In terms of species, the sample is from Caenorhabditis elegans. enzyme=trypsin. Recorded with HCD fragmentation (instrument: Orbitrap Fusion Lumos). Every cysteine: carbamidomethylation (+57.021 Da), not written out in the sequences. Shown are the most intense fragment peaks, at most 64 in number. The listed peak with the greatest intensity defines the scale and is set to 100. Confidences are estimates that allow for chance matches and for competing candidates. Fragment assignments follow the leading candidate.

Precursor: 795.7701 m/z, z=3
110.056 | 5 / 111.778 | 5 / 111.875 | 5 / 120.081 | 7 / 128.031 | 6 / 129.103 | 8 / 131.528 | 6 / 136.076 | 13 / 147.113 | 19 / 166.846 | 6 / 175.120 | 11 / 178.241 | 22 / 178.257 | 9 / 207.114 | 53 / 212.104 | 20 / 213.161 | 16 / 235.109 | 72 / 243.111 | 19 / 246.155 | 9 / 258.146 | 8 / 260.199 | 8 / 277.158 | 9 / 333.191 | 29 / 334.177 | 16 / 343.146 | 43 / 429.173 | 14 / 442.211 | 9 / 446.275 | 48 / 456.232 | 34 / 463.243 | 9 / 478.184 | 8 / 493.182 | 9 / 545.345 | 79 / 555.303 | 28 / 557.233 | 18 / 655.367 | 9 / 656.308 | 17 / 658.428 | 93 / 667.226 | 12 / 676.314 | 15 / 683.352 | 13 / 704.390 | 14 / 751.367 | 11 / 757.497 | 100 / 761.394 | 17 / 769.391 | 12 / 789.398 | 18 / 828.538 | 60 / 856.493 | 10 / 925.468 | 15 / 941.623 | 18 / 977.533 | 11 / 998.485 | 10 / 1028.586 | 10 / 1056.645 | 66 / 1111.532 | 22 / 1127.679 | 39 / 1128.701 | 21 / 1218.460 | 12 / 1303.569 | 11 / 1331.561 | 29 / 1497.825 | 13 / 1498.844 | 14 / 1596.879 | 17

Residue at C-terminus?
That is arginine (R).

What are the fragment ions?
[(120.08, "immonium F"), (175.12, "y1"), (207.11, "a2"), (212.10, "internal-PN"), (213.16, "internal-IV"), (235.11, "b2"), (243.11, "internal-NQ"), (246.16, "y2"), (333.19, "y3"), (334.18, "b3"), (343.15, "internal-PNM"), (429.17, "internal-NQAD"), (442.21, "internal-VPNM"), (446.28, "y4"), (456.23, "internal-PNMI"), (545.35, "y5"), (658.43, "y6"), (676.31, "b6"), (757.50, "y7"), (789.40, "b7"), (828.54, "y8"), (941.62, "y9"), (1056.65, "y10"), (1127.68, "y11"), (1497.83, "y15")]

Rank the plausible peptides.
SFVPNMIVGANQADLAVLVISAR
Confidence: almost certain, 99%